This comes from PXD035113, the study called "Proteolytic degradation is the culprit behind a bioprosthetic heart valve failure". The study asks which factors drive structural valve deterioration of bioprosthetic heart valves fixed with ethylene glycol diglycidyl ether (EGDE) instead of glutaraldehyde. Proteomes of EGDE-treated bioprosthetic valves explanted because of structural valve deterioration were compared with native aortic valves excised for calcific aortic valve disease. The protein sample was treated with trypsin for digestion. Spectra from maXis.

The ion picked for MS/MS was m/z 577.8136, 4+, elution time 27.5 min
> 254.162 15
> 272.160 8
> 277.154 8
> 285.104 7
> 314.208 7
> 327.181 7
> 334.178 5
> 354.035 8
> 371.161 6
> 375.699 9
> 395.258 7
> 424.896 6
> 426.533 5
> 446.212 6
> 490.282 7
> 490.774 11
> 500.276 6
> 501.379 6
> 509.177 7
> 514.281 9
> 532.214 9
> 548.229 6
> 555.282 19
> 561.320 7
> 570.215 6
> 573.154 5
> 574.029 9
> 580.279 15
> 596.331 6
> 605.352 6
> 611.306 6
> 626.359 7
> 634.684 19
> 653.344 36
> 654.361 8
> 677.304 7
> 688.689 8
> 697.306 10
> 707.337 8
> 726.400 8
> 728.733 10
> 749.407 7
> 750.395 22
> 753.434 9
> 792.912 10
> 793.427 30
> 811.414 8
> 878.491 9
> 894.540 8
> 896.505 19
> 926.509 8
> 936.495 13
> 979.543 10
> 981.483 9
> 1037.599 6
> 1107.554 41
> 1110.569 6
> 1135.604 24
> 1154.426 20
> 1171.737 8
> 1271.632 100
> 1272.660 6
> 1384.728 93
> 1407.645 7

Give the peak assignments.
254.16 b2 | 272.16 int ASL | 314.21 int SLI | 327.18 b5²⁺ | 375.70 y6²⁺ | 653.34 b5 | 749.41 y12²⁺ | 750.40 y6 | 792.91 y13²⁺ | 811.41 b7 | 878.49 y7 | 979.54 y8 | 1037.60 b9 | 1271.63 y10 | 1384.73 y11

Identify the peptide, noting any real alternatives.
* RPWNVASLIYETKGEKNFR (confidence 0.99)

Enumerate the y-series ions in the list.
y6, y7, y8, y10, y11, y12 and y13.

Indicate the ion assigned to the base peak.
Ion: y10. m/z: 1271.632. Corresponds to the last 10 residues (YETKGEKNFR), charge 1+.

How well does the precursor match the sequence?
Error in ppm: +5.6 (calculated m/z 577.8104).